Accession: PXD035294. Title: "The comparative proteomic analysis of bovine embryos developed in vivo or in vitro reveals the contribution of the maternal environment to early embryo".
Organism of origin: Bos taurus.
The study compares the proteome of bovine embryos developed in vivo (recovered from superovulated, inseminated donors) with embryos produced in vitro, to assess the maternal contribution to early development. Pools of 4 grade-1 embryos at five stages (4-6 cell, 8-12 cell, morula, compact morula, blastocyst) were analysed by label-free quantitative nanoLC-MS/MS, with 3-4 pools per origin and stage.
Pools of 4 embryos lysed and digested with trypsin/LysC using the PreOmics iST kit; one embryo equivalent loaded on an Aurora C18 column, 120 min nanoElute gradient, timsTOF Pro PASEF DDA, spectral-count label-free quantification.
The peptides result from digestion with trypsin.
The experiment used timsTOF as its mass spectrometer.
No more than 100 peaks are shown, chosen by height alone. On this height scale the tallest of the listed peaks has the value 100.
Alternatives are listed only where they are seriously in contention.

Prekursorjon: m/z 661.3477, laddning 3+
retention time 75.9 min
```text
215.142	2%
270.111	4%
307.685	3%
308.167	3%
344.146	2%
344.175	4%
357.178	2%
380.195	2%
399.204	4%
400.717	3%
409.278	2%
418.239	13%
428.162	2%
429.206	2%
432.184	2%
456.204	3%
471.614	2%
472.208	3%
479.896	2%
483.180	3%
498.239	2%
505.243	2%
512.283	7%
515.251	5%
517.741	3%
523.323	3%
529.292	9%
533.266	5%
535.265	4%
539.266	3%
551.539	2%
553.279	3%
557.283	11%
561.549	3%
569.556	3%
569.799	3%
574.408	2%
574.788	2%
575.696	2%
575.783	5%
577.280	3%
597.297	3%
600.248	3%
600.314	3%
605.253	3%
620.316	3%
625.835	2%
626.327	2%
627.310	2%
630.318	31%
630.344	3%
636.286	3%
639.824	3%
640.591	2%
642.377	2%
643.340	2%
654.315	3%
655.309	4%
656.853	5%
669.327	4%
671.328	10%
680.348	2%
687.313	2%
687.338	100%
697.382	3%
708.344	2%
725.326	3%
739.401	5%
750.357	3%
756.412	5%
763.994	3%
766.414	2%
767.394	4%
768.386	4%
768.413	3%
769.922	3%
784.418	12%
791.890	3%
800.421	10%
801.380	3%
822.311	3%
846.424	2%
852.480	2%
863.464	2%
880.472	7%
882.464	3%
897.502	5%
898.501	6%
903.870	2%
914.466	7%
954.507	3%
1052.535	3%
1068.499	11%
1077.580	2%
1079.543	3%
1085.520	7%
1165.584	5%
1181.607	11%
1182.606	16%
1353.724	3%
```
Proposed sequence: SLENLNLLGNNLGPDGVSR [confident, 99%]
Formula: C83H140N26O30 | Precursor error: -0.8 ppm | Share of listed intensity explained: 53% | Backbone bonds with an ion: 10 of 18 | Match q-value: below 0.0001 | Protein: NLR family pyrin domain containing 13 (NLRP13, G3MYV6) | Residues the ladder does not order: S1-N4, L5-N6, G9-N10, G16-R19
Peaks accounted for: y7++ 344.175; int(LEN) 357.178; y8++ 400.717; y4+ 418.239; int(PDGVS) 456.204; y5-H2O+ 515.251; y5+ 533.266; y6+ 630.318; a6+ 643.340; y7-H2O+ 669.327; b6+ 671.328; y7+ 687.338; b7-H2O+ 766.414; b7-NH3+ 767.394; y15++ 769.922; b7+ 784.418; y8+ 800.421; b8-NH3+ 880.472; b8+ 897.502; b8+ isotope 898.501; y9+ 914.466; y11-NH3+ 1068.499; y11+ 1085.520; b11-NH3+ 1165.584; b11+ 1182.606